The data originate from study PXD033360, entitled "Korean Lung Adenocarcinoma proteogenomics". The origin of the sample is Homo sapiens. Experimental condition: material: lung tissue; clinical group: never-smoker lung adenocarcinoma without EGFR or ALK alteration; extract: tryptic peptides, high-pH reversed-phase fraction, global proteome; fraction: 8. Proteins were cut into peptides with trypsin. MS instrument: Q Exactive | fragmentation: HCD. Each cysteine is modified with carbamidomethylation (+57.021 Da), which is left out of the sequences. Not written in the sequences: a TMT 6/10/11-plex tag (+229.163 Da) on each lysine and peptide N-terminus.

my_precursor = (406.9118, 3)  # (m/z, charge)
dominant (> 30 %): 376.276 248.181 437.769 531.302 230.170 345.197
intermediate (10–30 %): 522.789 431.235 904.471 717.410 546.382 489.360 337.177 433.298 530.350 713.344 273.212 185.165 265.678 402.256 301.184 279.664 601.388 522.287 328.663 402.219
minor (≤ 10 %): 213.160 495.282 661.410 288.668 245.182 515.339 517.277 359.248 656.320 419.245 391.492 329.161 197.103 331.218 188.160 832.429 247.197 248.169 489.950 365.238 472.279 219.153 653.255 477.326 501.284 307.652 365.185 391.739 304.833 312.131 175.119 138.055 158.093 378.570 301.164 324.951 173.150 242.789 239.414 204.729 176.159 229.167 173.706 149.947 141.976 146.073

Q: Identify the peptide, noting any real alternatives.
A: DGRDGLK
Estimated confidence: 0.99

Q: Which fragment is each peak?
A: 376.276 y1 | 489.360 y2 | 245.182 y2++ | 546.382 y3 | 661.410 y4 | 437.769 y6++ | 345.197 b1 | 402.219 b2 | 279.664 b3++ | 337.177 b4++ | 359.248 y1-NH3 | 656.320 b4-NH3 | 328.663 b4-NH3++ | 713.344 b5-NH3 | 230.170 intact tag

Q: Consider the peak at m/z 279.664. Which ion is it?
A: m/z 279.664 is b3++: the first 3 residues (DGR), charge 2+.